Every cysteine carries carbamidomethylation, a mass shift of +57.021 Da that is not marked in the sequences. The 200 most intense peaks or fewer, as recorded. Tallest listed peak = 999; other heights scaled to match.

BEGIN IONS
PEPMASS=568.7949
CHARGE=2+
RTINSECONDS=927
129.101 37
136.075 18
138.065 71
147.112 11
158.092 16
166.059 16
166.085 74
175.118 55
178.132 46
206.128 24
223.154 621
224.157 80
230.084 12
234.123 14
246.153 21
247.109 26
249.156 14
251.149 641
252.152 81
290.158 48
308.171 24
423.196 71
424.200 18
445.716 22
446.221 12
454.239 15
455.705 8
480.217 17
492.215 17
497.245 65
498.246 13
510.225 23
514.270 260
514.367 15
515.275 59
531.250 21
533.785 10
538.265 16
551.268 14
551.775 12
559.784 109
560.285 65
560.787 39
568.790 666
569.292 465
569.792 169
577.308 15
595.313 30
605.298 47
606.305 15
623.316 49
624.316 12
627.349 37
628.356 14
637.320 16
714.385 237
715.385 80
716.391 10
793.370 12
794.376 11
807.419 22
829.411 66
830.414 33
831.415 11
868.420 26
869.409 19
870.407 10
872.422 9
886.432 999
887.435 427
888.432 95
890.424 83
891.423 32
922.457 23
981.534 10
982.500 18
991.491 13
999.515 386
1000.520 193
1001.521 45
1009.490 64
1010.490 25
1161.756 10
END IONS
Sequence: HLGDSIPAGNR - high, 99%
Theoretical neutral mass: 1135.5734 Da
Matched intensity: 88%
Cleavages seen: 7 of 10
Identified fragments:
m/z 175.118: y1 +R
m/z 514.270: y5
m/z 627.349: y6 +I
m/z 714.385: y7 +S
m/z 829.411: y8 +D
m/z 886.432: y9 +G
m/z 999.515: y10 +L
m/z 251.149: b2 +HL
m/z 308.171: b3 +G
m/z 423.196: b4 +D
m/z 510.225: b5 +S
m/z 623.316: b6 +I
m/z 158.092: y1-NH3
m/z 497.245: y5-NH3
m/z 868.420: y9-H2O
m/z 869.409: y9-NH3
m/z 290.158: b3-H2O
m/z 492.215: b5-H2O
m/z 605.298: b6-H2O
m/z 223.154: a2
m/z 595.313: a6
m/z 559.784: prec-H2O++
m/z 568.790: prec++
m/z 224.157: a2 13C
m/z 252.152: b2 13C
m/z 424.200: b4 13C
m/z 498.246: y5-NH3 13C
m/z 515.275: y5 13C
m/z 560.285: prec-H2O++ 13C
m/z 560.787: prec-H2O++ 13C2
m/z 569.292: prec++ 13C
m/z 569.792: prec++ 13C2
m/z 606.305: b6-H2O 13C
m/z 624.316: b6 13C
m/z 628.356: y6 13C
m/z 715.385: y7 13C
m/z 716.391: y7 13C2
m/z 830.414: y8 13C
m/z 831.415: y8 13C2
m/z 870.407: y9-NH3 13C
m/z 887.435: y9 13C
m/z 888.432: y9 13C2
m/z 1000.520: y10 13C
m/z 1001.521: y10 13C2

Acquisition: Digestion enzyme: trypsin. The fragmentation method was HCD, and the measurements were made on Orbitrap Exploris 480.